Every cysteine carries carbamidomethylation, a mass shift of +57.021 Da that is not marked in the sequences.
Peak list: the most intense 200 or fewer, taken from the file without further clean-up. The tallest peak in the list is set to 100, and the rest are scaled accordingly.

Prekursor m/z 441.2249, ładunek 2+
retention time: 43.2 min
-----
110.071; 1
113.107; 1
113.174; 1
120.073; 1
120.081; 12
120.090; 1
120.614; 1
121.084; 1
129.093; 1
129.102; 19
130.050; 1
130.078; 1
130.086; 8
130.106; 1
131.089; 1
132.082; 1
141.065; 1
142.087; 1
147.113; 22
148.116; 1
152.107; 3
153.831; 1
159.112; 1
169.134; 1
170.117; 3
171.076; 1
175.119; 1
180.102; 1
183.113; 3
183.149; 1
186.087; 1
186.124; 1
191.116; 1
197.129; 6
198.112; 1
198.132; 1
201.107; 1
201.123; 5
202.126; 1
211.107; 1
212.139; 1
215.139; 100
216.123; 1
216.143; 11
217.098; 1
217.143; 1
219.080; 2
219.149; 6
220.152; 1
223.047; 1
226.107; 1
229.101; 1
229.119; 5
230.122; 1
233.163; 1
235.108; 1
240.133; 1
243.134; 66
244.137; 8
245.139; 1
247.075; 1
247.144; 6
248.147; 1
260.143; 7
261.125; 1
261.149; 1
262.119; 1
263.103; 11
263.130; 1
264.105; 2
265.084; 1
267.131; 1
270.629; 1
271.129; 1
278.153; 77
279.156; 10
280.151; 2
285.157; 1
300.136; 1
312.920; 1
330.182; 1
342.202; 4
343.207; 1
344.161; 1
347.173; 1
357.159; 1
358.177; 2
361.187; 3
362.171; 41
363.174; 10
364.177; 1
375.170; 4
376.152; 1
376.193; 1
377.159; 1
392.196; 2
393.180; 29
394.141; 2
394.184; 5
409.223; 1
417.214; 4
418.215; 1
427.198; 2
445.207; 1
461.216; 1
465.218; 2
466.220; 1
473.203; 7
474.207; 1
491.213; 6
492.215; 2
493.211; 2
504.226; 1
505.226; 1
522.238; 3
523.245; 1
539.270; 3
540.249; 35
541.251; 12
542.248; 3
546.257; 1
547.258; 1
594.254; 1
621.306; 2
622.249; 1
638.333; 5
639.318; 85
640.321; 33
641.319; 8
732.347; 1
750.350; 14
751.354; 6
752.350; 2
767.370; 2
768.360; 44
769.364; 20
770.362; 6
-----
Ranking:
1. LEVFN[Deamidated]MK [0.99]
Calculated mass: 880.4364 Da
Mass error: -1.4 ppm
Matched intensity: 90%
Protein match: Golgi reassembly-stacking protein 1 (GORASP1, Q9BQQ3)
Taxon: Homo sapiens
Residues the ladder does not order: none
Fragment ions: {"120.081": "immonium F", "121.084": "immonium F iso1", "129.102": "y1-18", "130.086": "y1-17", "131.089": "y1-17 iso1", "147.113": "y1", "148.116": "y1 iso1", "201.123": "int. EV-28", "202.126": "int. EV-28 iso1", "211.107": "int. EV-18", "215.139": "a2", "216.143": "a2 iso1", "217.143": "a2 iso2", "219.080": "int. N[Deamidated]M-28", "219.149": "int. VF-28", "220.152": "int. VF-28 iso1", "229.119": "int. EV", "230.122": "int. EV iso1", "235.108": "int. FN[Deamidated]-28", "243.134": "b2", "244.137": "b2 iso1", "245.139": "b2 iso2", "247.075": "int. N[Deamidated]M", "247.144": "int. VF", "248.147": "int. VF iso1", "260.143": "y2-18", "261.125": "y2-17", "261.149": "y2-18 iso1", "263.103": "int. FN[Deamidated]", "264.105": "int. FN[Deamidated] iso1", "270.629": "y4(2+)", "278.153": "y2", "279.156": "y2 iso1", "342.202": "b3", "343.207": "b3 iso1", "362.171": "int. VFN[Deamidated]", "363.174": "int. VFN[Deamidated] iso1", "364.177": "int. VFN[Deamidated] iso2", "375.170": "y3-18", "376.152": "y3-17", "393.180": "y3", "394.141": "int. FN[Deamidated]M", "394.184": "y3 iso1", "491.213": "int. EVFN[Deamidated]", "492.215": "int. EVFN[Deamidated] iso1", "493.211": "int. VFN[Deamidated]M", "522.238": "y4-18", "523.245": "y4-18 iso1", "540.249": "y4", "541.251": "y4 iso1", "639.318": "y5", "640.321": "y5 iso1", "641.319": "y5 iso2", "750.350": "y6-18", "751.354": "y6-18 iso1", "752.350": "y6-18 iso2", "768.360": "y6", "769.364": "y6 iso1", "770.362": "y6 iso2"}

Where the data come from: Organism: Homo sapiens. Protease: trypsin. Dissociation method: HCD.